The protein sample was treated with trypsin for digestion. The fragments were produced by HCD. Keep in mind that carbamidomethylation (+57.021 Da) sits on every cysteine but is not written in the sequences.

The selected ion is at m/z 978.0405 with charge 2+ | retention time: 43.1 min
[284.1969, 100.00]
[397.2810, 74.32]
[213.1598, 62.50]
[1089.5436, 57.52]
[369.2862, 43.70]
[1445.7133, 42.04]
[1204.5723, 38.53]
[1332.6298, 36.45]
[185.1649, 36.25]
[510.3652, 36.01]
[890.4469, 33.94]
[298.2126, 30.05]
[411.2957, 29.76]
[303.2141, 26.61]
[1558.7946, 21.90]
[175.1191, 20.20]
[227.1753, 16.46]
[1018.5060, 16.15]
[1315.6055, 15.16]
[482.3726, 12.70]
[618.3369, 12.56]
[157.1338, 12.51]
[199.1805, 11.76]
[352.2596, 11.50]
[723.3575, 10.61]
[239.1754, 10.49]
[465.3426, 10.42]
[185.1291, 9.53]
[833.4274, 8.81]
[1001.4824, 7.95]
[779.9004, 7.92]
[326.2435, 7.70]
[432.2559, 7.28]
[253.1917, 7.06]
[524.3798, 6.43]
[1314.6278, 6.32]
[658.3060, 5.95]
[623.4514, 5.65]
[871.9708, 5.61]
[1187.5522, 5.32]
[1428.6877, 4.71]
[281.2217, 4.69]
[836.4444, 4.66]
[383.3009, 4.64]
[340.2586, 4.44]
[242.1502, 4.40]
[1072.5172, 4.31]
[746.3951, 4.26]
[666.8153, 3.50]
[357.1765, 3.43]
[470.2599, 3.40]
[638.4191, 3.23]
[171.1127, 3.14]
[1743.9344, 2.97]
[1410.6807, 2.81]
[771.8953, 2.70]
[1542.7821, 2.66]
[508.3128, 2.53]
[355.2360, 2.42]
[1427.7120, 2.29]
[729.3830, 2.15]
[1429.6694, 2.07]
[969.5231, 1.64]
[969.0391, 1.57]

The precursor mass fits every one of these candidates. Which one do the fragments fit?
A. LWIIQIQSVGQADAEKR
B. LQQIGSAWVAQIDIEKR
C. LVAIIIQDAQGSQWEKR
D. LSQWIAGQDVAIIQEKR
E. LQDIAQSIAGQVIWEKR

(C)

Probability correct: 99%
Fragment ions:
y1: 175.1191
y2: 303.2141
y3: 432.2559
y4: 618.3369
y5: 746.3951
y6: 833.4274
y7: 890.4469
y8: 1018.5060
y9: 1089.5436
y10: 1204.5723
y11: 1332.6298
y11²⁺: 666.8153
y12: 1445.7133
y12²⁺: 723.3575
y13: 1558.7946
y13²⁺: 779.9004
y14²⁺: 836.4444
y15²⁺: 871.9708
b2: 213.1598
b3: 284.1969
b4: 397.2810
b5: 510.3652
b6: 623.4514
y8-NH3: 1001.4824
y9-NH3: 1072.5172
y10-NH3: 1187.5522
y11-H2O: 1314.6278
y11-NH3: 1315.6055
y11-NH3²⁺: 658.3060
y12-H2O: 1427.7120
y12-NH3: 1428.6877
a2: 185.1649
a4: 369.2862
a5: 482.3726
prec-H2O²⁺: 969.0391
prec-NH3²⁺: 969.5231
internal AI-CO: 157.1338
internal VA: 171.1127
internal AI: 185.1291
internal II-CO: 199.1805
internal II: 227.1753
internal IQ: 242.1502
internal AII: 298.2126
internal III: 340.2586
internal IIQ: 355.2360
internal IQD: 357.1765
internal AIII: 411.2957
internal IIQD: 470.2599